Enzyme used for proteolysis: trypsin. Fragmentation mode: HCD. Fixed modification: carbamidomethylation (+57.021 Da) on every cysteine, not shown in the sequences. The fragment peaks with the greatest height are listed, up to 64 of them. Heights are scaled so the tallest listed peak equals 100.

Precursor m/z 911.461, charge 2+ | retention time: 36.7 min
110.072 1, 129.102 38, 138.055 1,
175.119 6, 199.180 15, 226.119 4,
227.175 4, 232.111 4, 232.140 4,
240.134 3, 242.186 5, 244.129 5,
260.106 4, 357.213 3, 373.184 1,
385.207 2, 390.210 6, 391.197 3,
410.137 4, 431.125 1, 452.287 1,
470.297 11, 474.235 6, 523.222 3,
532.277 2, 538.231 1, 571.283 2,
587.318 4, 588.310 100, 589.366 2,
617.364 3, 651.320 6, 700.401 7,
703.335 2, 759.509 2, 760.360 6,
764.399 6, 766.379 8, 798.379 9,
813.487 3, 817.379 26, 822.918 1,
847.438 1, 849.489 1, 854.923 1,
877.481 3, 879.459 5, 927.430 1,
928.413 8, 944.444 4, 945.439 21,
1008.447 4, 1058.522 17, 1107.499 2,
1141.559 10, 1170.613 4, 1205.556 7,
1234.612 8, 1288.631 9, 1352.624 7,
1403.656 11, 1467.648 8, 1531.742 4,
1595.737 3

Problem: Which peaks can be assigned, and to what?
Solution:
- 175.119: y1
- 199.180: a2
- 227.175: b2
- 232.140: y2
- 242.186: internal-IK
- 244.129: internal-KD
- 357.213: internal-IKD
- 373.184: y4-17
- 390.210: y4
- 391.197: internal-KDF
- 410.137: internal-DFM(+15.99)
- 452.287: b4-18
- 470.297: b4
- 474.235: y5-17
- 523.222: internal-DFM(+15.99)I
- 538.231: internal-KDFM(+15.99)
- 571.283: y6-17
- 588.310: y6
- 589.366: a5
- 617.364: b5
- 700.401: b6-64
- 703.335: y7
- 760.360: y8
- 764.399: b6
- 766.379: y15-64(2+)
- 798.379: y15(2+)
- 813.487: b7-64
- 817.379: y9
- 822.918: y16-64(2+)
- 849.489: a7
- 854.923: y16(2+)
- 877.481: b7
- 879.459: prec-64(2+)
- 927.430: y10-18
- 928.413: y10-17
- 945.439: y10
- 1058.522: y11
- 1141.559: y12-64
- 1170.613: b11-64
- 1205.556: y12
- 1234.612: b11
- 1288.631: y13-64
- 1352.624: y13
- 1403.656: y14-64
- 1467.648: y14
- 1531.742: y15-64
- 1595.737: y15

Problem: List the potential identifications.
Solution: IIKDFM(+15.99)IQGGDPTGTGR 99%

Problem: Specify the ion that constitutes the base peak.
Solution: The signal at m/z 588.310 is annotated y6: the last 6 residues (PTGTGR), charge 1+.